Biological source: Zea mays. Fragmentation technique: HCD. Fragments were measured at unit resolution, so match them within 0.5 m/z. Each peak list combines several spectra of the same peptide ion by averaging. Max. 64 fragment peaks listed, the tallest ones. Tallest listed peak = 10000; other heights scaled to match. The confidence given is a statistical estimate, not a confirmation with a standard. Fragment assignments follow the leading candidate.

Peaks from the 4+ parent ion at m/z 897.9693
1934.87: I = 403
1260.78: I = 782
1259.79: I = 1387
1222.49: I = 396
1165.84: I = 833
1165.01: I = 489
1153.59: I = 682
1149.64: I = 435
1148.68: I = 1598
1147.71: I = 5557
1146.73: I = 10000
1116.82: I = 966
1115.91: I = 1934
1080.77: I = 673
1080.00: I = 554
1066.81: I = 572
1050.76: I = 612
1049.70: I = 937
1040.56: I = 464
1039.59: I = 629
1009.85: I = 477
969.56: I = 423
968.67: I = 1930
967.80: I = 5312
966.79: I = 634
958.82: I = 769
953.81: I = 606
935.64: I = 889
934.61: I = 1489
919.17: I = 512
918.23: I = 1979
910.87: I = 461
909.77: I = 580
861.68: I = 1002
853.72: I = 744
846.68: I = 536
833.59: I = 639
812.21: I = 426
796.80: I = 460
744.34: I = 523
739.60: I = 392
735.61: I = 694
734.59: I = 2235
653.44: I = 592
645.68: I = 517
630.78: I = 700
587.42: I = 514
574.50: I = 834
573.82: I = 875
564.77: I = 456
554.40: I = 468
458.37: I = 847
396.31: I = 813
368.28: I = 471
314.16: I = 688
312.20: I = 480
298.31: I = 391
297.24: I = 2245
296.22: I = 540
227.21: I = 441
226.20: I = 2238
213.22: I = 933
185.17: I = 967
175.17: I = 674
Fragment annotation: 175.17: y(1) | 185.17: a(2) | 213.22: b(2) | 458.37: y(4) | 573.82: y(10)^2 | 587.42: y(5) | 734.59: y(6) | 735.61: y(6) isotope | 739.60: b(13)^2 | 833.59: y(7) | 853.72: b(15)^2 | 918.23: b(16)^2 | 934.61: y(8) | 935.64: y(8) isotope | 967.80: b(17)^2 | 1039.59: b(9) | 1040.56: b(9) isotope | 1049.70: y(9) | 1050.76: y(9) isotope | 1080.77: b(19)^2 | 1115.91: b(20)^2 | 1146.73: y(10) | 1147.71: y(10) isotope | 1153.59: b(10) | 1165.84: b(21)^2 | 1222.49: b(22)^2 | 1259.79: y(11) | 1260.78: y(11) isotope
Possible sequences:
1. IVC(cam)ANC(cam)HLANKPVDIEVPQ(deam)AVLPDTVFEAVLR (55%)
2. IVC(cam)AN(deam)C(cam)HLANKPVDIEVPQAVLPDTVFEAVLR (20%)
3. IVC(cam)ANC(cam)HLAN(deam)KPVDIEVPQAVLPDTVFEAVLR (20%)
The peaks do not settle the modification site.
Protein: Cytochrome f (petA, P46617)